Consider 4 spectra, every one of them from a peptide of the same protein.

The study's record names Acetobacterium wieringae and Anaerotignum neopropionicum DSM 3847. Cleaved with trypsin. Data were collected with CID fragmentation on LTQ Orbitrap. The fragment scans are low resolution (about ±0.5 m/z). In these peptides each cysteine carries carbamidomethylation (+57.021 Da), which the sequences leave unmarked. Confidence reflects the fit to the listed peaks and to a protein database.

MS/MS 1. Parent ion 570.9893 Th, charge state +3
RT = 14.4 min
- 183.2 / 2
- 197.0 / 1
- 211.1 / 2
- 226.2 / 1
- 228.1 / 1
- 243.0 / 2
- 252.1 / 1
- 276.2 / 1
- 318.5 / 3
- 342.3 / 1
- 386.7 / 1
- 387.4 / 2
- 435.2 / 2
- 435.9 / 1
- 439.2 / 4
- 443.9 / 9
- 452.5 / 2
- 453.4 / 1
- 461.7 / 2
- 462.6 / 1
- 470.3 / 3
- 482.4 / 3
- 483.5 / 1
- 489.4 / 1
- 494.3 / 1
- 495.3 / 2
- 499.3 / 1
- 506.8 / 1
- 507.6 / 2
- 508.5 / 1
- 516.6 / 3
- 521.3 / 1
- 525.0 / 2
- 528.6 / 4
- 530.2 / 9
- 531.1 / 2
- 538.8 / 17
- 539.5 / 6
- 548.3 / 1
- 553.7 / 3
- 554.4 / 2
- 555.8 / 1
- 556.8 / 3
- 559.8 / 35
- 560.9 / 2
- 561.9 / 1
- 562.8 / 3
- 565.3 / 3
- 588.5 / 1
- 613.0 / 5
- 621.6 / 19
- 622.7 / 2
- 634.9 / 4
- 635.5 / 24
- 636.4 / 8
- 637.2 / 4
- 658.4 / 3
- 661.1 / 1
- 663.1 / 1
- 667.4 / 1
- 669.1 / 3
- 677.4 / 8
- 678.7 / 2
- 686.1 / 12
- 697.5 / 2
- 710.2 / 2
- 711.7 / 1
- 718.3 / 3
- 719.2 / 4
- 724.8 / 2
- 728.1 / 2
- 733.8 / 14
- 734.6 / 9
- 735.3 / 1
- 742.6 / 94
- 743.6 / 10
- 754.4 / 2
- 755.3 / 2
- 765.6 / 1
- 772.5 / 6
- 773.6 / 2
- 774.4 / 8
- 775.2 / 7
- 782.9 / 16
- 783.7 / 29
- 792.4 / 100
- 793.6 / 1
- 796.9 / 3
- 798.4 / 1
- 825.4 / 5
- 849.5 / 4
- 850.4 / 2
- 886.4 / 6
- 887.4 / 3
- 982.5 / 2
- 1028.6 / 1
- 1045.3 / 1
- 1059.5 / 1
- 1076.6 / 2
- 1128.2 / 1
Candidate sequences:
#1 KVLEINKNHPVYEK - 99%
Explained peaks: y3 (439.2); y7++ (443.9); b9-H2O++ or b9-NH3++ (530.2); b9++ (538.8); y10++ (621.6); y5 (635.5); y5 M+1 (636.4); y11++ (686.1); y12-H2O++ or y12-NH3++ (733.8); y12++ (742.6); y6-H2O (754.4); y6 (772.5); y6 M+1 (773.6); b13++ or y13-H2O++ (782.9); y13++ (792.4); b7 (825.4); y7 (886.4); y7 M+1 (887.4)

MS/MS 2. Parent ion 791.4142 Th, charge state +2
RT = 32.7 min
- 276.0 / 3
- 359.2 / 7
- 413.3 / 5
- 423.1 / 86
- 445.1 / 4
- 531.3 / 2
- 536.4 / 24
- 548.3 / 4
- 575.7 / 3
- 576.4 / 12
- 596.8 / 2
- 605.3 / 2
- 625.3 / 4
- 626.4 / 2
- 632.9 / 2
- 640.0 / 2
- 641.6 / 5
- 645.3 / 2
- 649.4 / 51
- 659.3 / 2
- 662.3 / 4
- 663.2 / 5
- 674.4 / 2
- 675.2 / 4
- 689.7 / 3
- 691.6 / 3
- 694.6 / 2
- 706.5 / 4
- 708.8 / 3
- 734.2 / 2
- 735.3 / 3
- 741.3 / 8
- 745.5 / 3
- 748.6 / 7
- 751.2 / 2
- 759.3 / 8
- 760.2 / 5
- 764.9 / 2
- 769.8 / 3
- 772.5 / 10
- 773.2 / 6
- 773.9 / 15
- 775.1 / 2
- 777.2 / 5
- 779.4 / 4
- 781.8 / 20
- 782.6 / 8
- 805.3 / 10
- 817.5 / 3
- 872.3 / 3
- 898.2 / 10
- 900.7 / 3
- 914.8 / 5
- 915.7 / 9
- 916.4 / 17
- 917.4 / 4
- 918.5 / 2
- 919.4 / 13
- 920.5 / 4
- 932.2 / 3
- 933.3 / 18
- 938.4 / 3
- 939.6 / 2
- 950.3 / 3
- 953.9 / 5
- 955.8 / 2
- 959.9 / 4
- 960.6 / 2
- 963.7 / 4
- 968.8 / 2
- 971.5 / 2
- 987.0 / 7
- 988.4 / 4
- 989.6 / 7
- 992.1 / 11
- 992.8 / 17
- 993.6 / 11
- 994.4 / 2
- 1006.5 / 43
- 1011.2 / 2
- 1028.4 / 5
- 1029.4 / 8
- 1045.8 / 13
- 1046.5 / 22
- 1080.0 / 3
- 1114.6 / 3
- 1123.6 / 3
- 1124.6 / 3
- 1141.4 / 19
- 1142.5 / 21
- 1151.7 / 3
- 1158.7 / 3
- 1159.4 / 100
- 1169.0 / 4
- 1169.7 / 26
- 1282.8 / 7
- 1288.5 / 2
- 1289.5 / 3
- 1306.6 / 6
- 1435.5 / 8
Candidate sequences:
#1 GLELYSNGVLIM(+15.99)EK - 99%
Explained peaks: y2 (276.0); b4 (413.3); y3 (423.1); y4 (536.4); a5 (548.3); b5 (576.4); b6-H2O (645.3); y5 (649.4); b6 (663.2); y6 (748.6); b7-H2O (759.3); b7 (777.2); y7 (805.3); b9-NH3 (916.4); b9-NH3 M+1 (917.4); y8 (919.4); y8 M+1 (920.5); b9 (933.3); y9-H2O (988.4); y9 (1006.5); b10-H2O (1028.4); b10-NH3 (1029.4); b10 (1046.5); b11-H2O (1141.4); b11-NH3 (1142.5); b11 (1159.4); y10 (1169.7); y11 (1282.8); b12 (1306.6)

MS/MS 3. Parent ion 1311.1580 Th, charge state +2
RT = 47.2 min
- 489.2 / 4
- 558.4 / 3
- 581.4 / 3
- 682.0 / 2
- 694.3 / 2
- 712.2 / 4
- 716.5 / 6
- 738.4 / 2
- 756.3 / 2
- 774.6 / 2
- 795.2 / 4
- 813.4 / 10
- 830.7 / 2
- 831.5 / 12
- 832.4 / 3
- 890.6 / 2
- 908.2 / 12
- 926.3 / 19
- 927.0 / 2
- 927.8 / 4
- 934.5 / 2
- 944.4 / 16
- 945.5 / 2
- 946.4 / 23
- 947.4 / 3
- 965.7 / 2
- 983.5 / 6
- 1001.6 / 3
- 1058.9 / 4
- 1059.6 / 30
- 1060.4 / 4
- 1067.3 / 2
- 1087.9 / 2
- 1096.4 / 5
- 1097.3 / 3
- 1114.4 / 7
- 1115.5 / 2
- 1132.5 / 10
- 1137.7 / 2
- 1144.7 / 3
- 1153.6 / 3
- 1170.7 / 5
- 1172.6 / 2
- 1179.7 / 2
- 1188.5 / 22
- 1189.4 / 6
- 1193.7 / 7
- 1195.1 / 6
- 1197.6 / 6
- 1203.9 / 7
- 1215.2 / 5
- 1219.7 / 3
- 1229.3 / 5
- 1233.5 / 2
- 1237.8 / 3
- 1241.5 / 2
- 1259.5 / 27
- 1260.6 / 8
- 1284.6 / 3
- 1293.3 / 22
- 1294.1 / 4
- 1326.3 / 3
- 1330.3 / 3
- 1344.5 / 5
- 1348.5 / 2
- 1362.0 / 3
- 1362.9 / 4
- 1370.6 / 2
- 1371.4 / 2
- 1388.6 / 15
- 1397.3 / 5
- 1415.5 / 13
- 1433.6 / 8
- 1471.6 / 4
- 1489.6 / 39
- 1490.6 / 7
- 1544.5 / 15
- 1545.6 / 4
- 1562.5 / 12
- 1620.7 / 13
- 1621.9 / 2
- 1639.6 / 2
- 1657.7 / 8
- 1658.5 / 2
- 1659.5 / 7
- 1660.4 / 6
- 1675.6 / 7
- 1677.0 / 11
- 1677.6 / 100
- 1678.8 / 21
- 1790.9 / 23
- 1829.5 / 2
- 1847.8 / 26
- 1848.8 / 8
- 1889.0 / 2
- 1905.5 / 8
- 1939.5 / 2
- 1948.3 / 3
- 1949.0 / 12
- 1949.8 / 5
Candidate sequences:
#1 TLTIEDTGIGMTEAELDDNLGTIAK - 99%
Explained peaks: y5 (489.2); b5 (558.4); y7 (716.5); b7-H2O (756.3); b8-H2O or y8-H2O (813.4); y8 or b8 (831.5); b9-H2O (926.3); b9 (944.4); b9 M+1 (945.5); y9 (946.4); y9 M+1 (947.4); b10-H2O (983.5); b10 (1001.6); y10 (1059.6); y10 M+1 (1060.4); b11-H2O (1114.4); b11-H2O M+1 (1115.5); b11 (1132.5); y22++ (1153.6); y11 (1188.5); y11 M+1 (1189.4); b12 (1233.5); y12-H2O (1241.5); y12 (1259.5); b13-H2O (1344.5); y13-H2O (1370.6); y13 (1388.6); b14-H2O (1415.5); b14 (1433.6); y14-H2O (1471.6); y14 (1489.6); y14 M+1 (1490.6); b15-H2O (1544.5); b15-H2O M+1 (1545.6); b15 (1562.5); y15 (1620.7); y15 M+1 (1621.9); b16-H2O (1657.7); b16-H2O M+1 (1658.5); b16 (1675.6); y16 (1677.6); y16 M+1 (1678.8); y17 or b17 (1790.9); y18 (1847.8); y18 M+1 (1848.8); y19 (1949.0); y19 M+1 (1949.8)

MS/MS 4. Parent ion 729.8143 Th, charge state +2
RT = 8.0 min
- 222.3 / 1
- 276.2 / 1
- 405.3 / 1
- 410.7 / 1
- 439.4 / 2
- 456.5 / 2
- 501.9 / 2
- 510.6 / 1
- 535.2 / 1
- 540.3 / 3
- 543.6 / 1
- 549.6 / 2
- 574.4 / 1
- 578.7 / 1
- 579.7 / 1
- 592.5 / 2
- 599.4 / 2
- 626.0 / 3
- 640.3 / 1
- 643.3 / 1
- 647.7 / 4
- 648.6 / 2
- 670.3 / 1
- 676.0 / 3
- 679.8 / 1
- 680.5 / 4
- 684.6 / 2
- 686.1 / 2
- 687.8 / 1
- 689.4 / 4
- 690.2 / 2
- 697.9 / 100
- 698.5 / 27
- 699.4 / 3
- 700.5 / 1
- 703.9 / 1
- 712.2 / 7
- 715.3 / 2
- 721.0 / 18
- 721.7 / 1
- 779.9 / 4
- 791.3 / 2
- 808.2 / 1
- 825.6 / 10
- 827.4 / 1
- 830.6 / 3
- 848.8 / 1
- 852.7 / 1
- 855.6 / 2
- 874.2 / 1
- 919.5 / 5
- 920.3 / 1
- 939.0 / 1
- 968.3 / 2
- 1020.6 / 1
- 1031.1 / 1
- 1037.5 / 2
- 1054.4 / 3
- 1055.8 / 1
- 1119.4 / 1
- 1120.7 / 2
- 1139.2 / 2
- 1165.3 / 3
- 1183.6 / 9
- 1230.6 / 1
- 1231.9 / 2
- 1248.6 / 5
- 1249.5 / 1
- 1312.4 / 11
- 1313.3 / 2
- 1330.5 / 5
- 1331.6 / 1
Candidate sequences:
#1 M(+15.99)QENDRETYEK - 99%
Explained peaks: y3 (439.4); y4 (540.3); prec-H2O++ (721.0); y6 (825.6); b7 (919.5); y8 (1054.4); y9 or b9 (1183.6); b10 (1312.4); b10 M+1 (1313.3)

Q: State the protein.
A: Chaperone protein HtpG (htpG, A0A1F2PP15, Acetobacterium wieringae).

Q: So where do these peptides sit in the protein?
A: TLTIEDTGIGMTEAELDDNLGTIAK (72-96), GLELYSNGVLIMEK (305-318), MQENDRETYEK (372-382), KVLEINKNHPVYEK (573-586).

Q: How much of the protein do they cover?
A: Out of 631 residues, 64; that is 10%.